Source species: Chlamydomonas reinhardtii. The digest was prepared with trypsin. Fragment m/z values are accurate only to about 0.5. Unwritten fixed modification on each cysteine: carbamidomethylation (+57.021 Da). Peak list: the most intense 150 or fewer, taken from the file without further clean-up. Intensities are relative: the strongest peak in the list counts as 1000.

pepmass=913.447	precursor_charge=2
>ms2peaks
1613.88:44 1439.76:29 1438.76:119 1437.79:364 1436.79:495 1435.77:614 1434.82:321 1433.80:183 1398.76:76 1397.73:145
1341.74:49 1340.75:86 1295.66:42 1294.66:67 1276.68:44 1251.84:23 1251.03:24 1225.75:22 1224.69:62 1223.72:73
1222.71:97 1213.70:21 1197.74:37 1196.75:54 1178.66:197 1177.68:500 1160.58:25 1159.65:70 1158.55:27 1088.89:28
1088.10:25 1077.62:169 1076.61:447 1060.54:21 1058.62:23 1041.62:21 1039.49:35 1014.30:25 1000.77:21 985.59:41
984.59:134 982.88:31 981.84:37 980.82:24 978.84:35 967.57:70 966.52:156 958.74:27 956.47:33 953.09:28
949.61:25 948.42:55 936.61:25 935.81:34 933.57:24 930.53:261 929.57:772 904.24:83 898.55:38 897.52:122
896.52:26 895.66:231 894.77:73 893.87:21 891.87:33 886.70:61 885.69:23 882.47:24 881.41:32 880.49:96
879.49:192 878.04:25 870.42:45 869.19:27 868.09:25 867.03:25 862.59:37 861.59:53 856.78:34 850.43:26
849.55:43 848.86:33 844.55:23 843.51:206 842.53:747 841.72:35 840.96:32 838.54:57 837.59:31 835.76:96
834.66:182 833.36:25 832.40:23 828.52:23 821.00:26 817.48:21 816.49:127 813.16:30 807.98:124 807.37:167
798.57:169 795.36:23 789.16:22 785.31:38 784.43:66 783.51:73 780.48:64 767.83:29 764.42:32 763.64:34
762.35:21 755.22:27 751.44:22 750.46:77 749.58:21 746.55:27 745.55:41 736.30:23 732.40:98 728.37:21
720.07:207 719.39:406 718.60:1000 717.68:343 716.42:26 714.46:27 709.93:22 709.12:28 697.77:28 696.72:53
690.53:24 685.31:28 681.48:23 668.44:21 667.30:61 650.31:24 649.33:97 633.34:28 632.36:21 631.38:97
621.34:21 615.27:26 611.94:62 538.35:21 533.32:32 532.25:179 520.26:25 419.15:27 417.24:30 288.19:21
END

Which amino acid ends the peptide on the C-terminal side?
Arginine [R].

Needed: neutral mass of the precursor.
1824.879 Da; that is (m/z − 1.00728) times 2.

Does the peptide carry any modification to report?
The answer is no.

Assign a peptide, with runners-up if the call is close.
LVSEGYTFSPNVDELR
Reliability: 0.99

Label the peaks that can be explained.
y8 at 929.57, y7 at 842.53, y10 at 1177.68, y9 at 1076.61, y8 isotope at 930.53, y7 isotope at 843.51, y10 isotope at 1178.66, b8-H2O at 879.49, y4 at 532.25, y14-H2O++ at 798.57, y9 isotope at 1077.62, y14++ at 807.37, b9-H2O at 966.52, y12 at 1397.73, b9 at 984.59, b8 at 897.52, b7-H2O at 732.40, y5 or b6-H2O at 631.38, b6 at 649.33, b8-H2O isotope at 880.49, y11 at 1340.75, b7 at 750.46, y12 isotope at 1398.76, y10-H2O at 1159.65, b9-H2O isotope at 967.57, b12 at 1294.66, y11 isotope at 1341.74, y14 at 1613.88, b12-H2O at 1276.68, b12 isotope at 1295.66, b9 isotope at 985.59, y6 at 745.55, b8 isotope at 898.55, y4 isotope at 533.32, y3 at 417.24, b6 isotope at 650.31, y9-H2O at 1058.62, b7 isotope at 751.44, y2 at 288.19, a6 at 621.34

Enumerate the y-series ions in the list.
y2, y3, y4, y6, y7, y8, y9, y10, y11, y12 and y14.

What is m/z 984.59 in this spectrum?
The ion observed at m/z 984.59 is b9. It represents the first 9 residues (LVSEGYTFS), charge 1+.